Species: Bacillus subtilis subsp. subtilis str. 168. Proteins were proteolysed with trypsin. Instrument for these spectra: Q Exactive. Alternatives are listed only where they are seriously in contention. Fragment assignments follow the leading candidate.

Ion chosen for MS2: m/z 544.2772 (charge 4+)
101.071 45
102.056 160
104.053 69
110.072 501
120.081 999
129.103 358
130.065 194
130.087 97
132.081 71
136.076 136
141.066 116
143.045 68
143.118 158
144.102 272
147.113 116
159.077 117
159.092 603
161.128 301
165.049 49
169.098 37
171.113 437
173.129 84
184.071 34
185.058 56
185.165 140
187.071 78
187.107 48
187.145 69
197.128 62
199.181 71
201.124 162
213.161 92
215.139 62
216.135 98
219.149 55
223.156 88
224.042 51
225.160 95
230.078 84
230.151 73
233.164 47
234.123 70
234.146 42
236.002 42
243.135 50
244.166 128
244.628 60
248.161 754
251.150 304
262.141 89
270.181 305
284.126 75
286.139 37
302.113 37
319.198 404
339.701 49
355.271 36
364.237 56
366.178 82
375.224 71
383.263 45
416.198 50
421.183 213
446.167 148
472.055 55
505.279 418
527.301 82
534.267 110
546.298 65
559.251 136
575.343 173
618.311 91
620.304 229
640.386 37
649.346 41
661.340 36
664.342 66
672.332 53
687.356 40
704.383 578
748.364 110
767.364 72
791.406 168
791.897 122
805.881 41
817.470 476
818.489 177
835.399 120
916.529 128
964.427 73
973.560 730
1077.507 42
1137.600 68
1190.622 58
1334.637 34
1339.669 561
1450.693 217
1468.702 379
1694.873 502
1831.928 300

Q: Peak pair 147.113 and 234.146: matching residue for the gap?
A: The difference is 87.033, which corresponds to serine (S), residue mass 87.032.

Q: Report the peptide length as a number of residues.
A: The peptide is 18 residues long.

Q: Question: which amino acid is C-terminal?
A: K = lysine.

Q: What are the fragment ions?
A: y1 (147.11) | y2 (234.15) | y11 (1339.67) | y12 (1468.70) | y13²⁺ (791.41) | y14 (1694.87) | y15 (1831.93) | y17³⁺ (687.36) | b2 (230.08) | y1-H2O (129.10) | y1-NH3 (130.09) | y2-H2O (216.14) | y10-NH3²⁺ (618.31) | y11-H2O²⁺ (661.34) | y12-H2O (1450.69) | int(LHL) (364.24) | int(DLH) (366.18) | immonium E (102.06) | immonium H (110.07) | immonium F (120.08) | immonium W (159.09)

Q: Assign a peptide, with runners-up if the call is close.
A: NDLHLLESERTLFDWASK
Est. probability: 99%

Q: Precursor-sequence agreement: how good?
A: The expected m/z is 544.2774, making the error -0.3 ppm.

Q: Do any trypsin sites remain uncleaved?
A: Yes, 1: after R10.

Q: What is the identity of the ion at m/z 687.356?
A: That peak, m/z 687.356, is y17³⁺: the last 17 residues (DLHLLESERTLFDWASK), charge 3+.

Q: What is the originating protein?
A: NAD(P)H-dependent oxidoreductase (hypO, A0AAP2PWF2), residues 128 to 145.